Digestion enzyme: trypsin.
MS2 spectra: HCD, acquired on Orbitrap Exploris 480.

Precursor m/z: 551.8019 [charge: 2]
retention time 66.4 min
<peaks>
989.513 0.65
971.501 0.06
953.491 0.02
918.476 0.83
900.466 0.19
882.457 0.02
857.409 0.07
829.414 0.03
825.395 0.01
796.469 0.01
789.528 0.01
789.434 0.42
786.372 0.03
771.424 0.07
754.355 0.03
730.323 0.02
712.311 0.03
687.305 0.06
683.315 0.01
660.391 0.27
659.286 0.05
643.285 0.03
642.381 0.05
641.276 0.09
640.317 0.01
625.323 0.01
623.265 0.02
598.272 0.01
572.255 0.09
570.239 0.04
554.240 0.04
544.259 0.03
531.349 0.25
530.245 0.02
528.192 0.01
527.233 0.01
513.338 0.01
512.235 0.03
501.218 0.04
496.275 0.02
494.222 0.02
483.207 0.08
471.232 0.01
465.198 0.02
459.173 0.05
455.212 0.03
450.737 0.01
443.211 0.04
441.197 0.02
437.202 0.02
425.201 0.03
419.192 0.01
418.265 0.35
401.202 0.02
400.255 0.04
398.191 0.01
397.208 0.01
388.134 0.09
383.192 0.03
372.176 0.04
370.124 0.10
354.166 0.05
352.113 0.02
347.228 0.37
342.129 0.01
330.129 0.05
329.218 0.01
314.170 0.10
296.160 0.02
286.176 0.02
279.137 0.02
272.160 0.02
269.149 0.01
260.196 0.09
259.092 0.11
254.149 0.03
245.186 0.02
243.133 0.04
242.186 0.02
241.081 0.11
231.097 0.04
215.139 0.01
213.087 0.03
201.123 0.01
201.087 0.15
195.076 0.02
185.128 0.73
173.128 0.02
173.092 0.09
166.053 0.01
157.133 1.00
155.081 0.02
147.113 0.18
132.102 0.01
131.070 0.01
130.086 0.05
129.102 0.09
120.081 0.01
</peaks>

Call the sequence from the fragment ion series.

Precursor m/z 551.8019 at 2+ works out to 1101.589 Da neutral mass.

Take water plus a proton (19.018) as the start and read the y series from the C-terminus:
y1 147.113: +128.095 = K
y2 260.196: +113.083 = L/I
y3 347.228: +87.032 = S
y4 418.265: +71.037 = A
y5 531.349: +113.084 = L/I
y6 660.391: +129.042 = E
y7 789.434: +129.043 = E
y8 918.476: +129.042 = E
y9 989.513: +71.037 = A
Difference between MH+ and the last y ion: 113.08 = L/I

b ions read from the N-terminal end; the starting point is a proton (1.007):
b2 185.128: +184.121 = a gap, perhaps A + L/I
b3 314.170: +129.042 = E
b4 443.211: +129.041 = E
b5 572.255: +129.044 = E

matched_peptide = LAEEELASLK; calculated_mass = 1101.592 Da. Caveat: nothing in these steps tells L from I.

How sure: 0.99
Annotated peaks: y1 +K = 147.113, y2 +L = 260.196, y3 +S = 347.228, y4 +A = 418.265, y5 +L = 531.349, y6 +E = 660.391, y7 +E = 789.434, y8 +E = 918.476, y9 +A = 989.513, b2 +LA = 185.128, b3 +E = 314.170, b4 +E = 443.211, b5 +E = 572.255, y1-H2O = 129.102, y1-NH3 = 130.086, y2-H2O = 242.186, y3-H2O = 329.218, y4-H2O = 400.255, y5-H2O = 513.338, y6-H2O = 642.381, y7-H2O = 771.424, y8-H2O = 900.466, y8-H2O 2+ = 450.737, y9-H2O = 971.501, b3-H2O = 296.160, b4-H2O = 425.201, b5-H2O = 554.240, b8-H2O = 825.395, a2 = 157.133, a3 = 286.176, a5 = 544.259, int. AE-CO = 173.092, int. SL-CO = 173.128, int. AE = 201.087, int. SL = 201.123, int. EL-CO = 215.139, int. EE-CO = 231.097, int. EE-H2O = 241.081, int. EL = 243.133, int. LAS-H2O = 254.149, int. EE = 259.092, int. LAS = 272.160, int. AEE = 330.129, int. EEL-H2O = 354.166, int. EEE-H2O = 370.124, int. EEL = 372.176, int. EEE = 388.134, int. ELAS = 401.202, int. AEEE = 459.173, int. EEEL = 501.218